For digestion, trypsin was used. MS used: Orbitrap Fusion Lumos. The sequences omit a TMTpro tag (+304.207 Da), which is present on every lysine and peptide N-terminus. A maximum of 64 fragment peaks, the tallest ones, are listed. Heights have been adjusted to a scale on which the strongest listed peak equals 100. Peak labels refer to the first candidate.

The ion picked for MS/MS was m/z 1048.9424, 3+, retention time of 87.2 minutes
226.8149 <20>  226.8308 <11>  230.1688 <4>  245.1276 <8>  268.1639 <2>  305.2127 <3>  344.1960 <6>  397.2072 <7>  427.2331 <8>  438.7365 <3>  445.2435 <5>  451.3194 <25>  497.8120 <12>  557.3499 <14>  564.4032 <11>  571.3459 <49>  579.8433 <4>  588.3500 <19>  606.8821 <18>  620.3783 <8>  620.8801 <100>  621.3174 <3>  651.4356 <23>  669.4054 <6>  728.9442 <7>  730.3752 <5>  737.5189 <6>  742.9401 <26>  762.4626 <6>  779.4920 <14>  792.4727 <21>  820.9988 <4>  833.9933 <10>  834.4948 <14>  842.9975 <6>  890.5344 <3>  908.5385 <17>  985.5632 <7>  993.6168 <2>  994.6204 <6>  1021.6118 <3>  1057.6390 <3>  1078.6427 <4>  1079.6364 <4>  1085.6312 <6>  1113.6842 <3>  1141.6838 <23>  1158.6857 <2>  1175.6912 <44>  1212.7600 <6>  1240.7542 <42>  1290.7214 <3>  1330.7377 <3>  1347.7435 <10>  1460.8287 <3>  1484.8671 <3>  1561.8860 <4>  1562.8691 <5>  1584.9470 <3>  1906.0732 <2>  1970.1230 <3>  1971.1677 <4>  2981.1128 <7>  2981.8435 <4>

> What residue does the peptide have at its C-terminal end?
Lysine, written K.

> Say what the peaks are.
451.3194 = y1 +K, 564.4032 = y2 +L, 651.4356 = y3 +S, 779.4920 = y4 +Q, 908.5385 = y5 +E, 1021.6118 = y6 +I, 1078.6427 = y7 +G, 1175.6912 = y8 +P, 588.3500 = y8^2, 1290.7214 = y9 +D, 1347.7435 = y10 +G, 1460.8287 = y11 +L, 1561.8860 = y12 +T, 737.5189 = b1 +K, 994.6204 = b4 +EGA, 497.8120 = b4^2, 1141.6838 = b5 +F, 571.3459 = b5^2, 1240.7542 = b6 +V, 620.8801 = b6^2, 669.4054 = b7^2 +P, 1484.8671 = b8 +F, 742.9401 = b8^2, 792.4727 = b9^2 +V, 842.9975 = b10^2 +T, 1970.1230 = b13 +LGD, 985.5632 = b13^2, 762.4626 = y4-NH3, 579.8433 = y8-NH3^2, 833.9933 = b10-H2O^2, 1113.6842 = a5, 1212.7600 = a6, 245.1276 = internal-PF, 268.1639 = internal-PGI, 344.1960 = internal-FVP, 397.2072 = internal-PGIE, 445.2435 = internal-PFVT, 305.2127 = cleaved tag, 834.4948 = b10-H2O^2 isotope

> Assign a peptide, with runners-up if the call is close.
KEGAFVPFVTLGDPGIEQSLK 0.99

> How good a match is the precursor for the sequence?
Calculation gives m/z 1048.9424, hence an error of 0.0 ppm.

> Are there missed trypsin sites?
1 altogether: after K1.